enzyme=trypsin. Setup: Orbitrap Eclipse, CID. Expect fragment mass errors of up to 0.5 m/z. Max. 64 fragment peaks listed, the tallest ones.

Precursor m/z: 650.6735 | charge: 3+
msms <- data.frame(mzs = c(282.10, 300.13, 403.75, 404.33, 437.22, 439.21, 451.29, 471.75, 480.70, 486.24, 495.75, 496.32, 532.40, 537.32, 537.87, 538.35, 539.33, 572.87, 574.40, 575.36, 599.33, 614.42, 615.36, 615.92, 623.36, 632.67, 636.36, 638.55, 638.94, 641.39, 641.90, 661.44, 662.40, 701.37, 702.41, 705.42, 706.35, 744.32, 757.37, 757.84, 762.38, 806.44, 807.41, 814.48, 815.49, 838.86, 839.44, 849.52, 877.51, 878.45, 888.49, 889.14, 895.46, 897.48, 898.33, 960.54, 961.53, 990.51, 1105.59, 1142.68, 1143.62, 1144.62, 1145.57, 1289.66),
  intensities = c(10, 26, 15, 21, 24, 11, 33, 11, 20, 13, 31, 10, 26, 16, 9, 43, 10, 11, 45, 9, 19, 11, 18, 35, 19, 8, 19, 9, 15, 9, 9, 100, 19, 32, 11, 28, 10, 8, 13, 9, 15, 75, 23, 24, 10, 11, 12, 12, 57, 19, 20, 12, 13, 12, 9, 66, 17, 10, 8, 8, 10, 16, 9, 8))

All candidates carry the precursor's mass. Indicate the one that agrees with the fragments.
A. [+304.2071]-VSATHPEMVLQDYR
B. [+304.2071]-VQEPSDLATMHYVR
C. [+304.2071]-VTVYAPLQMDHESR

Which one? B, [+304.2071]-VQEPSDLATMHYVR. For the b and y ions, the match counts are 5 for A, 19 for B and 4 for C.

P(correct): 99%
Interpreted peaks:
- 437.22: y3
- 574.40: y4
- 705.42: y5
- 806.44: y6
- 403.75: y6^2+
- 877.51: y7
- 439.21: y7^2+
- 990.51: y8
- 495.75: y8^2+
- 1105.59: y9
- 1289.66: y11
- 404.33: b1
- 532.40: b2
- 661.44: b3
- 960.54: b6
- 537.32: b7^2+
- 1144.62: b8
- 572.87: b8^2+
- 623.36: b9^2+
- 757.37: b11^2+
- 888.49: b13^2+
- 614.42: b9-H2O^2+
- 575.36: y4 isotope
- 662.40: b3 isotope
- 706.35: y5 isotope
- 807.41: y6 isotope
- 878.45: y7 isotope
- 961.53: b6 isotope
- 1145.57: b8 isotope